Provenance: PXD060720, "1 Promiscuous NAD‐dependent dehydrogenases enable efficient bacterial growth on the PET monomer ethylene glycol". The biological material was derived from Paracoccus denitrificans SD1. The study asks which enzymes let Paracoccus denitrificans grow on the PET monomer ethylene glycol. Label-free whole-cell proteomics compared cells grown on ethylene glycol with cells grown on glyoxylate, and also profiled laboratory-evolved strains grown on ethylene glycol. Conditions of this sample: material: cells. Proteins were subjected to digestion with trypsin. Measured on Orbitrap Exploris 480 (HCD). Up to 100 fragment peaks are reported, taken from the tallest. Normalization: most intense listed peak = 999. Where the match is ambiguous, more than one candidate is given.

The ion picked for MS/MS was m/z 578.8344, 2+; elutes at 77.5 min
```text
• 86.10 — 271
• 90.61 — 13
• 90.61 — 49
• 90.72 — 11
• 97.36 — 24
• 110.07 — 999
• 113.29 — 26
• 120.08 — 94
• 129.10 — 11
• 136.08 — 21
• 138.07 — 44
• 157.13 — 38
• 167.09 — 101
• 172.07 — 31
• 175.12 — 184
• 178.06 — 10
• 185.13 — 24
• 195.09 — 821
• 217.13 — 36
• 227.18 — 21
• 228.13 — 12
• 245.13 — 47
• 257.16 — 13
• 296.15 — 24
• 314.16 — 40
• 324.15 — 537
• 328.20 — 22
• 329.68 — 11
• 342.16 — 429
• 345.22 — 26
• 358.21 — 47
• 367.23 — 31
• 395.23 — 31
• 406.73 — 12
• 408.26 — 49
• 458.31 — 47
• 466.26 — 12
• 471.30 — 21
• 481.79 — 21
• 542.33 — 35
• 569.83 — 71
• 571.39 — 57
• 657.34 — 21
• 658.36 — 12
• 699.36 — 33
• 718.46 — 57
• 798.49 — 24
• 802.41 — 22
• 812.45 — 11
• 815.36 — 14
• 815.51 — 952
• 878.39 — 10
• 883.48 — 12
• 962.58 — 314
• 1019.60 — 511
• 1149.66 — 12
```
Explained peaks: L/I immonium = 86.10, H immonium = 110.07, F immonium = 120.08, int IA-CO = 157.13, a2+ = 167.09, y1+ = 175.12, int IA = 185.13, b2+ = 195.09, int FP-CO = 217.13, int II = 227.18, int FP = 245.13, y2-NH3+ = 257.16, a3+ = 314.16, b3-H2O+ = 324.15, y3-NH3+ = 328.20, b3+ = 342.16, y3+ = 345.22, int PFI = 358.21, b7++ = 406.73, y7++ = 408.26, y4+ = 458.31, int PFII = 471.30, y8++ = 481.79, int PFIIA = 542.33, prec-H2O++ = 569.83, y5+ = 571.39, b6+ = 699.36, y6+ = 718.46, y7-NH3+ = 798.49, b7+ = 812.45, y7+ = 815.51, b8+ = 883.48, y8+ = 962.58, y9+ = 1019.60
Top candidate: HGFPFIIAVR
Confidence in the match: confident, 99%
Could also be: n/a
Molecular formula: C57H85N15O11 | Error: -0.9 ppm | Share of listed intensity explained: 93% | Cleavages seen: 9 of 9 | Organism: Paracoccus denitrificans | Measured neutral mass: 1155.654 Da | Order taken from the database: none